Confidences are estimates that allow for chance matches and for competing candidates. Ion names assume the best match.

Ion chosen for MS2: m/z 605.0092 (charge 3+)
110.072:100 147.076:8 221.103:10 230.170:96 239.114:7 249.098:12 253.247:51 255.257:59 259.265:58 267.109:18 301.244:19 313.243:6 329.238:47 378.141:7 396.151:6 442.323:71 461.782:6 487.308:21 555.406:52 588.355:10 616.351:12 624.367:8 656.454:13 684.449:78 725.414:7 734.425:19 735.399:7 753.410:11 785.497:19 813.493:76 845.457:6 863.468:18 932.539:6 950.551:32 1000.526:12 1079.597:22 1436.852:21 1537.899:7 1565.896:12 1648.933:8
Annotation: [(147.076, "y1"), (734.425, "y4"), (863.468, "y5"), (1000.526, "y6"), (329.238, "b1"), (442.323, "b2"), (555.406, "b3"), (684.449, "b4"), (813.493, "b5"), (950.551, "b6"), (1079.597, "b7"), (1436.852, "b8"), (1565.896, "b9"), (845.457, "y5-H2O"), (932.539, "b6-H2O"), (1648.933, "b10-H2O"), (301.244, "a1"), (656.454, "a4"), (785.497, "a5"), (1537.899, "a9"), (239.114, "internal-EH-CO"), (249.098, "internal-EH-H2O"), (267.109, "internal-EH"), (378.141, "internal-EEH-H2O"), (396.151, "internal-EEH"), (487.308, "internal-EK[+229.1629]"), (588.355, "internal-K[+229.1629]ET"), (616.351, "internal-EK[+229.1629]E"), (624.367, "internal-HEK[+229.1629]"), (753.410, "internal-EHEK[+229.1629]"), (110.072, "Imm-H"), (230.170, "whole tag")]
Interpretation: [+229.1629]-VLLEEHEK[+229.1629]ETQ
ID confidence: high, 99%
Modified residues: a TMT 6/10/11-plex tag on the N-terminus and a TMT 6/10/11-plex tag on K8 | Formula: C74[13C]8H135N17[15N]2O26 | Bonds covered: 10 of 10 | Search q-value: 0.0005 | Measured neutral mass: 1812.006 Da | Peptide ends: one end was not made by the enzyme | Order not fixed by the main ion series: none

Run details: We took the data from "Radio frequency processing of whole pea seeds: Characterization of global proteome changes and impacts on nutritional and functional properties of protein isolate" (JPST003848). Taxon: Lathyrus oleraceus subsp. oleraceus. Sample conditions: material: seed protein isolate. The proteins were cleaved with trypsin. What were the spectra measured on? Q Exactive.